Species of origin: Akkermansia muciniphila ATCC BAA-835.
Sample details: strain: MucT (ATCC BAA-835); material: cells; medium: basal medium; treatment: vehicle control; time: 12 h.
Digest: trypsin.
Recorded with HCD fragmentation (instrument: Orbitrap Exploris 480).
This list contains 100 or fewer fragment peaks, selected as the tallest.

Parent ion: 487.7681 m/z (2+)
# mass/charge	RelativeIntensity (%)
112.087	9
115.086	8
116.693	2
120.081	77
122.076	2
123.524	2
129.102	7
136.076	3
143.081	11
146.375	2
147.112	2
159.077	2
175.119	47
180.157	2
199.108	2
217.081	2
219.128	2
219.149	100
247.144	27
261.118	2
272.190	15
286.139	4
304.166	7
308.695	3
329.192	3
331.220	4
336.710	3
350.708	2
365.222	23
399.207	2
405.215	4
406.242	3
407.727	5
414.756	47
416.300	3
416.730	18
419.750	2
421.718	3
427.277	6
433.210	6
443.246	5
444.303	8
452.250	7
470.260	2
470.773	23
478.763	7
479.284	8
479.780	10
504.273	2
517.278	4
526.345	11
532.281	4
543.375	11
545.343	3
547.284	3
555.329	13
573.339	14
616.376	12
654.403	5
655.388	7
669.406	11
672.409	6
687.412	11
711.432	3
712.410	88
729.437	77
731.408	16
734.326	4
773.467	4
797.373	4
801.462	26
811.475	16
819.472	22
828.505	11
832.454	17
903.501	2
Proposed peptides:
- AATDAERLK (good)
Mods: none; Molecular formula: C40H71N13O15; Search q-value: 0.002; Protein: Uncharacterized protein (Amuc_1473, B2UL22); Position in protein: 305-313; Precursor neutral mass: 973.522 Da; Peptide ends: one end was not made by the enzyme; Residues the ladder does not order: R7-L8
Peak assignments: 112.087 = Imm-R-NH3 | 115.086 = a2 | 129.102 = y1-H2O | 143.081 = b2 | 147.112 = y1 | 308.695 = y5++ | 407.727 = y7-H2O++ | 416.300 = y3 | 416.730 = y7++ | 443.246 = y8-H2O++ | 452.250 = y8++ | 478.763 = parent-H2O++ | 545.343 = y4 | 616.376 = y5 | 731.408 = y6 | 832.454 = y7 | 903.501 = y8